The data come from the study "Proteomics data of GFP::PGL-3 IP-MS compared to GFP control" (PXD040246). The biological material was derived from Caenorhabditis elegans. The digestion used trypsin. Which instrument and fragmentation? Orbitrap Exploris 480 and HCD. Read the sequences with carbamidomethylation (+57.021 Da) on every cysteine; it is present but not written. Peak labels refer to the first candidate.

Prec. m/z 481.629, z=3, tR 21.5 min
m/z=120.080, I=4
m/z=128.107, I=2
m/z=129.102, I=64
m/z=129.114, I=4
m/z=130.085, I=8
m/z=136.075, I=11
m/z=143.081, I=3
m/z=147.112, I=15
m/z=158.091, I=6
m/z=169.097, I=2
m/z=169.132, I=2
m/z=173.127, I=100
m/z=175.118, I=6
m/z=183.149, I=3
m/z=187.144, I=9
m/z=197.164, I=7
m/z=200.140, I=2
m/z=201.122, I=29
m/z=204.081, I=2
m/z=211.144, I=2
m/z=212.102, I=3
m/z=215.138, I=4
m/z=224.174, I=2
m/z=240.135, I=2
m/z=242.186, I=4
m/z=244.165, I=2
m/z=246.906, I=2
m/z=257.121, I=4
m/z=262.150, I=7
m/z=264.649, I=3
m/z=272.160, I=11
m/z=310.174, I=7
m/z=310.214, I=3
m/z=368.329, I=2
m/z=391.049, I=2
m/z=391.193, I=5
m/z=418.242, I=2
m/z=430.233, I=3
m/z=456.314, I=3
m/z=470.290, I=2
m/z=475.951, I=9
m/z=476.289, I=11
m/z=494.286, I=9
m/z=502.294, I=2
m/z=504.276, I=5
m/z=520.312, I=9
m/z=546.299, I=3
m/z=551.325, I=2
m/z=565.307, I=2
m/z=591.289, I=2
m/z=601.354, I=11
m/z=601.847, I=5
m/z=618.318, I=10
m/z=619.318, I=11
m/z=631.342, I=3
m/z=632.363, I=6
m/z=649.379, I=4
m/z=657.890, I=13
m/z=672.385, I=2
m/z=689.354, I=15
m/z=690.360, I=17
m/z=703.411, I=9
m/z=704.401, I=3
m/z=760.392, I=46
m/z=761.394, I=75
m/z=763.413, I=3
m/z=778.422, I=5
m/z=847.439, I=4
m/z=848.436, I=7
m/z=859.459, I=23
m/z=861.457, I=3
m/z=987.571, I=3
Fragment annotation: y1-H2O 129.102, y7 859.459, y1 147.112, y11++ 657.890, imm. Y 136.075, y10++ 601.354, prec-NH3+++ M+1 476.289, y8++ 494.286, y4 520.312, prec-NH3+++ 475.951, y1-NH3 130.085, y2 310.174, b2 242.186, y11-NH3++ 649.379, y8 987.571, y7++ 430.233, y5-NH3 631.342, b4 456.314, b9-NH3++ 502.294, b2-H2O 224.174
Shortlist:
* KLTIKPNQPIYK (confidence 0.99)
Modified residues: none
Chemical formula: C68H115N17O17
Intensity explained: 31%
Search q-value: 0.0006
Observed mass: 1441.865 Da